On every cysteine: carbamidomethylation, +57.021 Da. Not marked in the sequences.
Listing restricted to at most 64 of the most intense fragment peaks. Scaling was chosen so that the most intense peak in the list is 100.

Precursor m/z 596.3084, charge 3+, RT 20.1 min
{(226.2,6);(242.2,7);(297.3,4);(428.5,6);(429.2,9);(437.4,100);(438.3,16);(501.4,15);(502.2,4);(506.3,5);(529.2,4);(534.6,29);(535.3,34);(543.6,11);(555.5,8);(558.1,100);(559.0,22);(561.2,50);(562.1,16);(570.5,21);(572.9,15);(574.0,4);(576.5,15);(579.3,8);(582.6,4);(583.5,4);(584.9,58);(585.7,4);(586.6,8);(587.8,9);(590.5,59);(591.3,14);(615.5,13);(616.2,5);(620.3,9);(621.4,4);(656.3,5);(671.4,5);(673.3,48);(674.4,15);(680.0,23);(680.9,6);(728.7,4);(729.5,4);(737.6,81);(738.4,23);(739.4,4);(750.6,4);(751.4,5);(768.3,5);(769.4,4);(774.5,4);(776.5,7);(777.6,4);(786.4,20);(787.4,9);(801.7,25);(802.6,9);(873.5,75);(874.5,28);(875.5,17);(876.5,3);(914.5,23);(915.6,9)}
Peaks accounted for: 429.2 [b4]; 437.4 [y8(2+)]; 501.4 [y9(2+)]; 534.6 [b10(2+) or y14(3+)]; 558.1 [y10(2+)]; 572.9 [y15(3+)]; 590.5 [precursor-18(3+)]; 615.5 [y11(2+)]; 620.3 [y5]; 621.4 [y5+i]; 656.3 [b6-17]; 673.3 [b6]; 674.4 [b6+i]; 680.0 [y12(2+)]; 737.6 [y13(2+)]; 768.3 [b7-18]; 776.5 [y7]; 777.6 [y7+i]; 786.4 [b7]; 787.4 [b7+i]; 801.7 [y14(2+)]; 873.5 [y8]; 874.5 [y8+i]; 914.5 [b8]; 915.6 [b8+i]
Best candidate: ANKDEDLKPGVNTMVR
Confidence: 0.99
Runners-up: none close
Modifications: none | Formula: C74H127N23O26S | Precursor error: -0.5 ppm | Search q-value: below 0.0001 | Protein: DNA-directed RNA polymerase subunit beta (rpoB, A0AAC9W5P9) | Observed mass: 1785.903 Da | Residues the ladder does not order: G10-V11, N12-R16

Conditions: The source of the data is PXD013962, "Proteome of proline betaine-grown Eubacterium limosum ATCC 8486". Taxonomy: Eubacterium limosum. Enzymatic digestion was performed using trypsin. Recorded on Orbitrap Fusion. Fragments were measured at unit resolution, so match them within 0.5 m/z.